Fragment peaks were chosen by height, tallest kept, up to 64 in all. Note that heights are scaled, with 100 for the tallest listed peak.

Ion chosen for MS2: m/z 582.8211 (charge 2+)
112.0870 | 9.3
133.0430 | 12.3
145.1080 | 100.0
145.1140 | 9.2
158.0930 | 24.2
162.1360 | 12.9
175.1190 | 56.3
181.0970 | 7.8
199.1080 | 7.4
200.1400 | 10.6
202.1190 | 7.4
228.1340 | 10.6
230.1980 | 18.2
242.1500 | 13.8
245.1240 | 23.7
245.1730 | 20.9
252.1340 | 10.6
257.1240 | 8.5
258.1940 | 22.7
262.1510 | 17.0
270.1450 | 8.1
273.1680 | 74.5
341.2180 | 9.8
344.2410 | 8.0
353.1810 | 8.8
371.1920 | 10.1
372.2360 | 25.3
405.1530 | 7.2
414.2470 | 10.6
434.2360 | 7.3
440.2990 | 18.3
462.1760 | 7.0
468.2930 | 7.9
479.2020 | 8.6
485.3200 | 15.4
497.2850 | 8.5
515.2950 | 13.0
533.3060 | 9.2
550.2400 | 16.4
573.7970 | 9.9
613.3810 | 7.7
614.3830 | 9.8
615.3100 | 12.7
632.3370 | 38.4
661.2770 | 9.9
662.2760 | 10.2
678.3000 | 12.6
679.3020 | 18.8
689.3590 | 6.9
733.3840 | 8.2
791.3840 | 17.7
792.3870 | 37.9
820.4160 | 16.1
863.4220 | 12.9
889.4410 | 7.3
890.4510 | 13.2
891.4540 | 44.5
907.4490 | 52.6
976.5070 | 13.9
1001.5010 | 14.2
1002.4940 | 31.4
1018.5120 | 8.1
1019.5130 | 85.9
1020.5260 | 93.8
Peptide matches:
* (itraq4)-LSSTPTATSR, secure
Theoretical neutral mass: 1163.6268 Da
Intensity explained: 37%
Bond coverage: 7 of 9
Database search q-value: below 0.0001
Taxon: Mus musculus
Order not fixed by the main ion series: P5-T6, A7-T8
Peak annotations:
112.0870  Imm-R-NH3
145.1080  intact tag
158.0930  y1-NH3
175.1190  y1
230.1980  a1
245.1240  y2-NH3
252.1340  int(PTA-H2O)
258.1940  b1
262.1510  y2
270.1450  int(PTA)
371.1920  int(TPTA)
414.2470  b3-H2O
434.2360  y4
515.2950  b4-H2O
533.3060  b4
615.3100  y6-NH3
632.3370  y6
733.3840  y7
820.4160  y8
889.4410  y9-H2O
907.4490  y9

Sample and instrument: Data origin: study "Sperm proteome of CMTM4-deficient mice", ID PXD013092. The material is from Mus musculus. For digestion, trypsin was used. The spectra were recorded on Q Exactive.